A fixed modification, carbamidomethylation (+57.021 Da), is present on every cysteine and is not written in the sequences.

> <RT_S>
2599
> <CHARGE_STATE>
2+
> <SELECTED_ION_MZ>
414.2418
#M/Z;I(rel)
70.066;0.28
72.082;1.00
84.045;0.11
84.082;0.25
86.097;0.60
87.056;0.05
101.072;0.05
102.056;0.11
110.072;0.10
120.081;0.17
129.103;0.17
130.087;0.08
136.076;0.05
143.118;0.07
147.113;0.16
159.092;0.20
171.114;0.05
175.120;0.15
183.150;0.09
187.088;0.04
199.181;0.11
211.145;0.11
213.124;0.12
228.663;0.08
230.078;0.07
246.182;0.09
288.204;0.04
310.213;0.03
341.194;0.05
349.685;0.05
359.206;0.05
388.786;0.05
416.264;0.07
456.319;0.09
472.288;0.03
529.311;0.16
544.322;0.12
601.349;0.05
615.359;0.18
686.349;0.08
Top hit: [Acetyl]-AVAQQLR, very high, 99%
PTMs: acetylation on the N-terminus
Formula: C35H62N12O11
Theoretical neutral mass: 826.4661 Da
Precursor error: +3.6 ppm
Intensity explained: 47%
Backbone bonds with an ion: 5 of 6
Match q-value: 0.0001
Protein's organism: Homo sapiens
Measured neutral mass: 826.469 Da
Order not fixed by the main ion series: A1-V2
Annotated peaks: 175.120 y1; 288.204 y2; 416.264 y3; 544.322 y4; 615.359 y5; 213.124 b2; 143.118 internal VA-CO; 171.114 internal VA; 72.082 immonium V; 84.045 immonium Q-NH3; 86.097 immonium L/I; 101.072 immonium Q

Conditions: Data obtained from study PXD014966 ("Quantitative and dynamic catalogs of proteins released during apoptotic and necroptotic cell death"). The sample derives from Homo sapiens. Sample details: time: 7 h; method: label-free. Protease: trypsin. Peptide fragmentation: HCD.